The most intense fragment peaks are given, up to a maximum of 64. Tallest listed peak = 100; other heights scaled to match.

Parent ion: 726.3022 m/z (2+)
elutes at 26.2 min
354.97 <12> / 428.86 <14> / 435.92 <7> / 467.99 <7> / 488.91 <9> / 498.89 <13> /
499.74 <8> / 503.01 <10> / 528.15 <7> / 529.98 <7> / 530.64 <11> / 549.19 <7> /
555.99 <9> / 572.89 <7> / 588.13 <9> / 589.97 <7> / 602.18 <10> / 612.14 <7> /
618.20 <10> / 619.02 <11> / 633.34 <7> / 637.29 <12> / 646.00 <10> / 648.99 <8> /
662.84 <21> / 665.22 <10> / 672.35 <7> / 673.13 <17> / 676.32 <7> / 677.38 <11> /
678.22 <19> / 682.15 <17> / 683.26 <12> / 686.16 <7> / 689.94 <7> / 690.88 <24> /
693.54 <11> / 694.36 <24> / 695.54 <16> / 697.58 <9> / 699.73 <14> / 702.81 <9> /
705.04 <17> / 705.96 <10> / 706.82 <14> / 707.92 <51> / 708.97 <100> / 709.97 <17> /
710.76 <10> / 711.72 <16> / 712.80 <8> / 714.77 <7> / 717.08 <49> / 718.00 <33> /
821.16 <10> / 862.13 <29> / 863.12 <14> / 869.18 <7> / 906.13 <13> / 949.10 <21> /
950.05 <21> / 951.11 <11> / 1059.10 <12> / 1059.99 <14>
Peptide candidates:
#1 DNDGTSPSELC[Carbamidomethyl]EK, 98%
Precursor mass error: +1.1 ppm
Share of listed intensity explained: 18%
Bonds covered: 5 of 12
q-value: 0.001
Stretches of unproven order: D1-T5, P7-S8, C11-K13
Peak identities:
prec-H2O^2+ 717.08
y7 862.13
y8 949.10
y5 678.22
y7 isotope 863.12
b5 503.01
y3 435.92
b6-NH3 572.89
y4 549.19
b6 589.97

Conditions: Protein digestion was performed with trypsin. Fragmentation = CID. MS2 resolution: low (0.5 m/z tolerance).